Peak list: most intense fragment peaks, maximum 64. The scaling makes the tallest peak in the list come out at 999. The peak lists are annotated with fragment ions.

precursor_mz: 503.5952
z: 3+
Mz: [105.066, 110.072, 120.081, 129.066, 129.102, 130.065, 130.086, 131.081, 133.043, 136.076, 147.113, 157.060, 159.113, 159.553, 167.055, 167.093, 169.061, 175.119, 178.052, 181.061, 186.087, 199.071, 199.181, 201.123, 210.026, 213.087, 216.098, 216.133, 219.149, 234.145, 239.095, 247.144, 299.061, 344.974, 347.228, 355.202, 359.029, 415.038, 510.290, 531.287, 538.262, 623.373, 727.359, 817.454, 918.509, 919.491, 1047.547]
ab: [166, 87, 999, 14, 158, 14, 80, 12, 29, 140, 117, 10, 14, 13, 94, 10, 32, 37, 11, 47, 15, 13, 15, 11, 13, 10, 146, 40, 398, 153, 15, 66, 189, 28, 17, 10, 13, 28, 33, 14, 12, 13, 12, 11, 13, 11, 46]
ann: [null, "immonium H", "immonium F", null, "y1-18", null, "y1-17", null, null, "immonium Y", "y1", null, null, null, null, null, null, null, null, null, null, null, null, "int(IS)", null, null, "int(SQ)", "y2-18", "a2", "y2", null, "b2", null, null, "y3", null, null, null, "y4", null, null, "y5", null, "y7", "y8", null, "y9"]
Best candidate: FVSQETGHLYISK
Conf.: firm
Modifications: none | Theoretical neutral mass: 1507.7671 Da | Explained intensity: 74% | Cleavages seen: 9 of 12 | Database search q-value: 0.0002 | Protein: Contactin-3 (CNTN3, Q9P232) | Position in protein: 173-185 | Species: Homo sapiens | Observed mass: 1507.764 Da | Order not fixed by the main ion series: F1-V2, S3-Q4, G7-H8

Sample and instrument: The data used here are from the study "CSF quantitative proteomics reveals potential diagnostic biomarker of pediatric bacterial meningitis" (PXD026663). This one is from Homo sapiens. The sample: material: cerebrospinal fluid. Protein cleavage by trypsin. MS instrument: Q Exactive. Note that fragments of known charge are reported as if singly charged.